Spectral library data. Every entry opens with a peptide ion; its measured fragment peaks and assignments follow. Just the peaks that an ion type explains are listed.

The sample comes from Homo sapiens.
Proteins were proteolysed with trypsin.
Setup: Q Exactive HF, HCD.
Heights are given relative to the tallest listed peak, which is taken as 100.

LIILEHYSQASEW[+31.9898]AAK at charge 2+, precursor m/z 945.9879
130.086 15 y1-NH3
136.076 22 Imm-Y
147.113 35 y1
199.180 49 a2
218.150 25 y2
227.175 100 b2
243.135 16 internal LE
289.189 12 y3
340.261 58 b3
356.219 13 internal ILE
361.153 21 internal W[+31.9898]AA
380.195 11 internal LEH
469.304 21 internal IILE
490.232 11 y4-NH3
507.257 17 y4
655.295 28 y11++
691.453 11 a6
719.445 33 b6
723.329 21 y6
776.360 30 y13++
794.361 21 y7
832.902 40 y14++
882.512 34 b7
922.431 15 y8
937.463 19 p-NH3++
969.548 12 b8
1009.459 83 y9
1097.597 11 b9
1168.630 21 b10
1172.523 75 y10
1309.583 78 y11
1438.623 40 y12
1551.699 22 y13
1664.816 12 y14
Estimated confidence: high